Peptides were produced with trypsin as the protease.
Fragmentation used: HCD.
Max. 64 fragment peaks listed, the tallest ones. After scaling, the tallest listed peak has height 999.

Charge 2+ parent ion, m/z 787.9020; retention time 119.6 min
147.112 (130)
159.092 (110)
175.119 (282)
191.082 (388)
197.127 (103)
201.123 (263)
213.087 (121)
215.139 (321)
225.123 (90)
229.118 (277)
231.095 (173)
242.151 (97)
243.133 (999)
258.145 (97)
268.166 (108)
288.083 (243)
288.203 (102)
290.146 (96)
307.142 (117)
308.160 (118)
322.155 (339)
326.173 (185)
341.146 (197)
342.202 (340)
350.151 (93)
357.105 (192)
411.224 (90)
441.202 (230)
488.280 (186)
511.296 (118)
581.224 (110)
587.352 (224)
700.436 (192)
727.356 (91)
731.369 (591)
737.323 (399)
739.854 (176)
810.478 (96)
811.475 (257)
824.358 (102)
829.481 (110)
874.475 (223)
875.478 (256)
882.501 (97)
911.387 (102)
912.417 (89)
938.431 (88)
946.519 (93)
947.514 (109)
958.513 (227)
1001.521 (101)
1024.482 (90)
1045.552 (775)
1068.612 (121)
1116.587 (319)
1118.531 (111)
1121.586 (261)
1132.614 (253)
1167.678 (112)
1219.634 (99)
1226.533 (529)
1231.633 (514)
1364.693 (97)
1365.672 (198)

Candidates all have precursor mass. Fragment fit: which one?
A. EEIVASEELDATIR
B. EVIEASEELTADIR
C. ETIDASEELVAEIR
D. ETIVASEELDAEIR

Best fit: C
b and y ions matched to peaks: 2 for A, 4 for B, 11 for C and 5 for D.

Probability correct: 0.99
Marked peaks:
  175.12 y1
  213.09 b2-H2O
  231.10 b2
  288.20 y2
  326.17 b3-H2O
  342.20 ELV internal
  441.20 b4-H2O
  488.28 y4
  587.35 y5
  700.44 y6
  811.48 y7-H2O
  829.48 y7
  958.51 y8
  1045.55 y9
  1116.59 y10
  1231.63 y11
Likely co-fragmented peptide: YWSDLSSPFADC[Carbamidomethyl]K (2+), giving y1 147.11, y2 307.14, b2 350.15, y7 824.36, y8 911.39, y9 1024.48, y11 1226.53